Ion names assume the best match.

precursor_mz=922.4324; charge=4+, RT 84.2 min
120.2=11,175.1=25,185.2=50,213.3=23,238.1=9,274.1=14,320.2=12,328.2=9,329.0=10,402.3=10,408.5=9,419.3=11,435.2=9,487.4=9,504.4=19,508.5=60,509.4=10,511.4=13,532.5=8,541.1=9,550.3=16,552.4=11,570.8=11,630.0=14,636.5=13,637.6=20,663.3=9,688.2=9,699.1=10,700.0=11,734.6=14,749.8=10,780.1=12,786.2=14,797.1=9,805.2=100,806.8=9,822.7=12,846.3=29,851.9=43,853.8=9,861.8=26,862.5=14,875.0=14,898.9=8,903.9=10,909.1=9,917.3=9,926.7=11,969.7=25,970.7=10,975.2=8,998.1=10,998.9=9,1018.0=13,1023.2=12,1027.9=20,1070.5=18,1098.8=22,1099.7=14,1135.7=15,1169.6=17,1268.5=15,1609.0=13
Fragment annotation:
m/z 508.5: y4+
m/z 637.6: y5+ +E
m/z 822.7: y7+ +NA
m/z 969.7: y8+ +F
m/z 699.1: y12++
m/z 1609.0: y14+ +PD
m/z 805.2: y14++
m/z 861.8: y15++ +L
m/z 998.1: y18++ +GSE
m/z 1070.5: y20++ +SG
m/z 851.9: y25+++
m/z 909.1: y27+++ +GD
m/z 213.3: b2+ +VI
m/z 532.5: b5+ +DGF
m/z 734.6: b7+ +MA
m/z 862.5: b8+ +Q
m/z 1135.7: b11+ +TGD
m/z 185.2: a2+
m/z 1098.8: y21++ or y9+
m/z 120.2: immonium F
m/z 509.4: y4+ M+1
m/z 970.7: y8+ M+1
Best hit: VIDGFMAQTGDPTGTGSGGSELPDLNAEFNAEPHVR, probability 99%
Modified residues: none
Theoretical neutral mass: 3685.6955 Da
Intensity explained: 50%
Observed mass: 3685.700 Da
Residues the ladder does not order: V1-I2, D3-F5, M6-A7, G10-D11, P12-G16, S17-G18, G19-E21, P23-D24, L25-E28, N30-A31, P33-R36

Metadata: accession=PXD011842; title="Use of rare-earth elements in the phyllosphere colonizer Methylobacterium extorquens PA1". The sample originates from Methylorubrum extorquens PA1. Conditions of this sample: strain: PA1; material: bacterial cells. Proteins were cut into peptides with trypsin. Precursors were fragmented using HCD; instrument: Orbitrap Fusion. Expect fragment mass errors of up to 0.5 m/z.